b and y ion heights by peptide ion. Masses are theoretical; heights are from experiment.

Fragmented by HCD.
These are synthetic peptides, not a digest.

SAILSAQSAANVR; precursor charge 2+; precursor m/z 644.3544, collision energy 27
159.076	7 [b2]
175.119	5 [y1]
272.160	70 [b3]
274.187	5 [y2]
373.201	2 [y7(2+)]
385.245	17 [b4]
388.230	7 [y3]
408.720	1 [y8(2+)]
452.236	2 [y9(2+)]
459.267	12 [y4]
472.277	8 [b5]
508.778	14 [y10(2+)]
530.305	15 [y5]
543.314	4 [b6]
565.320	8 [y11(2+)]
617.337	34 [y6]
671.372	3 [b7]
745.395	42 [y7]
758.404	2 [b8]
816.432	44 [y8]
903.464	100 [y9]
1016.548	41 [y10]
1113.590	2 [b12]
1129.632	3 [y11]

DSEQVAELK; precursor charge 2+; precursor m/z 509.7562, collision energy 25
147.113	25 [y1]
203.066	46 [b2]
260.197	48 [y2]
332.109	16 [b3]
344.205	5 [y6(2+)]
389.239	32 [y3]
408.727	17 [y7(2+)]
452.243	13 [y8(2+)]
460.167	26 [b4]
460.277	100 [y4]
559.236	20 [b5]
559.345	91 [y5]
630.273	8 [b6]
687.404	96 [y6]
759.316	7 [b7]
816.446	68 [y7]
872.400	5 [b8]
903.478	2 [y8]

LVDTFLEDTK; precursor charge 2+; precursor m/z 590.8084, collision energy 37
147.113	37 [y1]
213.160	36 [b2]
248.160	58 [y2]
328.187	11 [b3]
363.187	33 [y3]
429.234	5 [b4]
492.230	31 [y4]
605.314	38 [y5]
752.383	23 [y6]
853.430	19 [y7]
968.457	100 [y8]
1067.526	10 [y9]

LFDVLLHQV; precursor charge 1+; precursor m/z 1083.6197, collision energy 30
246.145	17 [y2]
261.160	4 [b2]
376.187	39 [b3]
383.204	100 [y3]
475.255	39 [b4]
496.288	24 [y4]
588.339	39 [b5]
609.372	13 [y5]
701.423	19 [b6]
708.440	10 [y6]
838.482	42 [b7]
966.541	29 [b8]

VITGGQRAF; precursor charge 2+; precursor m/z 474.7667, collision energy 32
166.086	4 [y1]
213.160	12 [b2]
368.690	2 [y7(2+)]
521.283	1 [y4]
578.305	8 [y5]
635.326	22 [y6]
736.374	100 [y7]
849.458	6 [y8]